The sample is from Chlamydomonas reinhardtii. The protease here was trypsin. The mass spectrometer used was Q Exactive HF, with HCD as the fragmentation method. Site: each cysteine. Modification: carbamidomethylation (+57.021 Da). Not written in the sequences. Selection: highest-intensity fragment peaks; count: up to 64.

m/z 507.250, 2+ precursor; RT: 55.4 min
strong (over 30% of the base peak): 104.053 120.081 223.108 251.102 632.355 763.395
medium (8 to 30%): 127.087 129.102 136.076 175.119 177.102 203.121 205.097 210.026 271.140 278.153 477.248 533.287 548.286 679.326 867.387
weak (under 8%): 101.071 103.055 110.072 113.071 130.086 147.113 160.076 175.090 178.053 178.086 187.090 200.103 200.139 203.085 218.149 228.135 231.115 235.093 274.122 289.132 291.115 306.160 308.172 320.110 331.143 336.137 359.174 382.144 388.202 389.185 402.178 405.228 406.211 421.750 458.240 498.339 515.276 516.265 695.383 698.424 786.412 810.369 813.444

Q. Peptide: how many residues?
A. It has 8 residues.

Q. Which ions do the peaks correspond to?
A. 175.119 y1+ +R | 306.160 y2+ +M | 405.228 y3+ +V | 533.287 y4+ +Q | 632.355 y5+ +V | 763.395 y6+ +M | 251.102 b2+ +SY | 382.144 b3+ +M | 289.132 y2-NH3+ | 388.202 y3-NH3+ | 515.276 y4-H2O+ | 516.265 y4-NH3+ | 308.172 y5-NH3++ | 223.108 a2+ | 200.139 int. VQ-CO | 203.121 int. MV-CO | 228.135 int. VQ | 231.115 int. MV | 359.174 int. MVQ | 458.240 int. MVQV | 101.071 immonium Q | 104.053 immonium M | 136.076 immonium Y

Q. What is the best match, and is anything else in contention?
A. SYMVQVMR [very high, 99%]
Likely co-fragmented peptide: FGMMAAQMK/2 at m/z 507.73, with 147.113 y1+ | 205.097 b2+ | 278.153 y2+ | 336.137 b3+ | 406.211 y3+ | 477.248 y4+ | 548.286 y5+ | 679.326 y6+ | 810.369 y7+ | 867.387 y8+